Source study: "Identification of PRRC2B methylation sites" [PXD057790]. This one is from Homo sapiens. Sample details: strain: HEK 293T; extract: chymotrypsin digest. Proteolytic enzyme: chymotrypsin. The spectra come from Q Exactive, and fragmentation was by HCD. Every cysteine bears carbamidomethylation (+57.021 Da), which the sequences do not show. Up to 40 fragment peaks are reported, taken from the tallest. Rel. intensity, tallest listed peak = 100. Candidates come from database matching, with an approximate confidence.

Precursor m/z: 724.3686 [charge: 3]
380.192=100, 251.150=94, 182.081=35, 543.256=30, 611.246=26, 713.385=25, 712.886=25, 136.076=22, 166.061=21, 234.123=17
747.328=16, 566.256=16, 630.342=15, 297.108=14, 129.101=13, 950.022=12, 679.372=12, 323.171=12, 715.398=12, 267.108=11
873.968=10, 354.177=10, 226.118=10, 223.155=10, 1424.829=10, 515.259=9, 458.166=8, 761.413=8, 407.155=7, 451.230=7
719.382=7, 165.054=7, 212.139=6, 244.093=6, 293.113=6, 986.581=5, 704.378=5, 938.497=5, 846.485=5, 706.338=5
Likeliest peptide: YKKIGQQPQQPGAPPQQDY [0.90]
Mods: none
Formula: C97H147N27O30
From protein: Far upstream element-binding protein 2 (KHSRP, Q92945)
Position in protein: 626-644
Species: Homo sapiens
Neutral mass: 2170.084 Da
Order taken from the database: Y1-Q7, P8-A13, P15-Q16
Peak assignments: y1 (182.081), y2 (297.108), y6 (747.328), b7 (846.485), b13++ (712.886), b14++ (761.413), b16++ (873.968), y3-H2O (407.155), b13-NH3++ (704.378), int(PGA) (226.118), int(PPQ) (323.171), int(QQP) (354.177), int(PQQP) (451.230), int(PPQQD) (566.256), imm Y (136.076), b13++ isotope (713.385)